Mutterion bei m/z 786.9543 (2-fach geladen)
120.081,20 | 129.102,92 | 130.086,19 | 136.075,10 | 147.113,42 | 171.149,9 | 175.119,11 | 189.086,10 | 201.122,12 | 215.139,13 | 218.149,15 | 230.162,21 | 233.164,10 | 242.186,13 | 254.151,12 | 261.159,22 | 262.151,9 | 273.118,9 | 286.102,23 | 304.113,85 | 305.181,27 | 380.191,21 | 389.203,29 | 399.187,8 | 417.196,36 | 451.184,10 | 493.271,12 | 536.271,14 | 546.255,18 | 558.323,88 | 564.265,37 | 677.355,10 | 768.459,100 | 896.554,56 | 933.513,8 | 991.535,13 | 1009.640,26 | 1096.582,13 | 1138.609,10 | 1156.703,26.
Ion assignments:
768.459: y8+
129.102: y1-H2O+
558.323: y6+
304.113: b3+
896.554: y9+
147.113: y1+
564.265: b5+
417.196: b4+
389.203: a4+
305.181: y3+
1156.703: y11+
1009.640: y10+
286.102: b3-H2O+
261.159: internal-IF
120.081: imm F
130.086: y1-NH3+
546.255: b5-H2O+
218.149: y2+
536.271: a5+
242.186: internal-IK
201.122: y2-NH3+
254.151: internal-PGV
677.355: b6+
233.164: internal-IF-CO
189.086: b2+
399.187: b4-H2O+
Candidate peptides:
1. TSDIFIKPLPGVSAK [0.99]
Monoisotopic mass: 1571.8923 Da | Precursor error: +1.1 ppm | Share of listed intensity explained: 83% | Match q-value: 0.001 | Cleavage: one end was not made by the enzyme

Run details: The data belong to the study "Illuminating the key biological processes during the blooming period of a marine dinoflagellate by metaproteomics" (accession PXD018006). Organism: Prorocentrum donghaiense. Sample conditions: material: cells (field phytoplankton); setting: coastal sea, dinoflagellate bloom area; extract: tryptic peptides, high-pH reversed-phase fraction. The digestion used trypsin. Fragmentation by HCD; spectra measured on Q Exactive HF.